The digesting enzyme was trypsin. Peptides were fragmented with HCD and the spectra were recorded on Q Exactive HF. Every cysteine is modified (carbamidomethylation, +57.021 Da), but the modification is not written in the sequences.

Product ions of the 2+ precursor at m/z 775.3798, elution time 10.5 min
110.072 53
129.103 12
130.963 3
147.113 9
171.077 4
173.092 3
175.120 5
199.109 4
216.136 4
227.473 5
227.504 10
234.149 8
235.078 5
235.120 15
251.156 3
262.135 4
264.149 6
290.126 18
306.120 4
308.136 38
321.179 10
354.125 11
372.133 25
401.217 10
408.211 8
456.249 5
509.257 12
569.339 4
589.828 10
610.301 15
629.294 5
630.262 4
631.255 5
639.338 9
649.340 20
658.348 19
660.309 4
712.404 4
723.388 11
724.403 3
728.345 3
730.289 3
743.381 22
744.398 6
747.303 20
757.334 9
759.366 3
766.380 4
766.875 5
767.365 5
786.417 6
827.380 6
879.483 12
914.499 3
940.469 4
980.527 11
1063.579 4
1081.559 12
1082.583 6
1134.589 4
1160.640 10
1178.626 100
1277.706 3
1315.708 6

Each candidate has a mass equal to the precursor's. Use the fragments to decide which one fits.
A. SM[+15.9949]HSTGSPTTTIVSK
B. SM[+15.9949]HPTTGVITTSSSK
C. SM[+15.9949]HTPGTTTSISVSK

B.

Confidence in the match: confident
Assigned peaks:
y12	1178.63
immonium H	110.07
b3-CH4SO	308.14
b3	372.13
parent-CH4SO++	743.38
y13-H2O++	649.34
y13++	658.35
y6	610.30
internal HP	235.12
y11	1081.56
y1-H2O	129.10
y9	879.48
y5	509.26
b3-H2O	354.13
y7	723.39
y10	980.53
y12++	589.83
y3	321.18
y1	147.11
y2	234.15
y4	408.21
y13	1315.71
b8	827.38
internal PTTGV	456.25
b2	235.08
parent-NH3++	766.88
y11-H2O	1063.58
b9	940.47
internal PT	199.11
b2-CH4SO	171.08
y2-H2O	216.14
parent-H2O++	766.38